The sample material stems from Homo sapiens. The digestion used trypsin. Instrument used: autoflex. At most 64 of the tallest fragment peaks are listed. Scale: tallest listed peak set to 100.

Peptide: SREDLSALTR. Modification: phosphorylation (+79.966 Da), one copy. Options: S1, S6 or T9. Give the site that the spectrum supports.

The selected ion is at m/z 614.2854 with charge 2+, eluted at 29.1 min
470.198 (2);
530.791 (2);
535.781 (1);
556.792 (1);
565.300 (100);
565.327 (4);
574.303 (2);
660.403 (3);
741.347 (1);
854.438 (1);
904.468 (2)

For y9(2+) at 530.791, y6 at 660.403 and y8 at 904.468, S1 gives a match and placement on S6 gives none. Putting the modification on S1 matches y9(2+) at 530.791, y6 at 660.403 and y8 at 904.468; putting it on T9 does not. Site: S1. Peptide: S[Phospho]REDLSALTR.

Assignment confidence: very strong, 99%
Identified fragments:
470.20  b4-H3PO4
530.79  y9(2+)
565.30  prec-H3PO4(2+)
660.40  y6
741.35  b7-H3PO4
854.44  b8-H3PO4
904.47  y8